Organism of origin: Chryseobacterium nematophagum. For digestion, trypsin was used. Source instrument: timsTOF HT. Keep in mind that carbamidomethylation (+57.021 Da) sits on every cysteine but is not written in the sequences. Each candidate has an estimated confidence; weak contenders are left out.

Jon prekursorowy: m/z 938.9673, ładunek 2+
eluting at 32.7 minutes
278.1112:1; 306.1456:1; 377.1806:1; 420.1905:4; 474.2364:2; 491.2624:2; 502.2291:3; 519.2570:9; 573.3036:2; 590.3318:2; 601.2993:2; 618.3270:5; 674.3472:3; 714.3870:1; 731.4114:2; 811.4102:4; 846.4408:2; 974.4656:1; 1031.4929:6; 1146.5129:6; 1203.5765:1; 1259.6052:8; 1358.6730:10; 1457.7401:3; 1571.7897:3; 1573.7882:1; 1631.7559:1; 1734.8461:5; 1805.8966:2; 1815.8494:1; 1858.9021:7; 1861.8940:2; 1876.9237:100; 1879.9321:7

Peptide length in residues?
17 residues in total.

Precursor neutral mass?
It comes to 1875.920 Da, via (m/z − 1.00728) × 2.

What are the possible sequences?
1. AAYNVVLDGYHEQNGVK (confidence 99%)

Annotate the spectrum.
306.1456 -> b3, 377.1806 -> internal YNV, 420.1905 -> b4, 491.2624 -> a5, 502.2291 -> b5-NH3, 519.2570 -> b5, 590.3318 -> a6, 601.2993 -> b6-NH3, 618.3270 -> b6, 674.3472 -> y6, 714.3870 -> b7-NH3, 731.4114 -> b7, 811.4102 -> y7, 846.4408 -> b8, 974.4656 -> y8, 1031.4929 -> y9, 1146.5129 -> y10, 1203.5765 -> b11, 1259.6052 -> y11, 1358.6730 -> y12, 1457.7401 -> y13, 1571.7897 -> y14, 1631.7559 -> b15, 1734.8461 -> y15, 1805.8966 -> y16, 1876.9237 -> prec

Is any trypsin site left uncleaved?
No, none.